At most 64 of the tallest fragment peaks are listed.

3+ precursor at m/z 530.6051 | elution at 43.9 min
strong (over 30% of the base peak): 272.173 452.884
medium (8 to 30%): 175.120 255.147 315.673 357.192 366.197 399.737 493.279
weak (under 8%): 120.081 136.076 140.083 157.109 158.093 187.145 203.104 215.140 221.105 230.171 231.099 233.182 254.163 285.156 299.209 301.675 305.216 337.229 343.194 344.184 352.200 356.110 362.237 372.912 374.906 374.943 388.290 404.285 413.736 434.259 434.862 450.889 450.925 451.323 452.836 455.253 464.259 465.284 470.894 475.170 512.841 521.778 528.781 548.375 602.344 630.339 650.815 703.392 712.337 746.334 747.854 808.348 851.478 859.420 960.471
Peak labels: 175.120: y1 +R, 272.173: y2 +P, 746.334: y6, 859.420: y7 +L, 960.471: y8 +T, 362.237: b1 +(+304.21)-G, 493.279: b2 +M, 630.339: b3 +H, 315.673: b3²⁺, 366.197: b4²⁺ +T, 157.109: y1-H2O, 158.093: y1-NH3, 254.163: y2-H2O, 255.147: y2-NH3, 357.192: b4-H2O²⁺, 413.736: b5-H2O²⁺, 464.259: b6-H2O²⁺, 528.781: b7-H2O²⁺, 650.815: b9-H2O²⁺, 465.284: a2, 602.344: a3, 187.145: int TL-CO, 203.104: int TE-CO, 215.140: int TL, 231.099: int TE, 344.184: int LTE, 352.200: int HTL, 475.170: int TEED, 305.216: tag ion
Call: (+304.21)-GMHTLTEEDPR - 99%
Modifications: a TMTpro tag on the N-terminus
Molecular formula: C60[13C]7H109N17[15N]2O23S
Cleavages seen: 7 of 10
From protein: Tau-tubulin kinase 1 (Ttbk1, Q6PCN3)
Species: Mus musculus
Stretches of unproven order: T6-D9

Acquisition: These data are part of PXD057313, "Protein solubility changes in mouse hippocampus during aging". Sample species: Mus musculus. Sample details: run type: fraction series; material: hippocampus; fraction: 27. Enzyme used for proteolysis: trypsin. Fragmentation was carried out by HCD, with Orbitrap Exploris 480 as the instrument.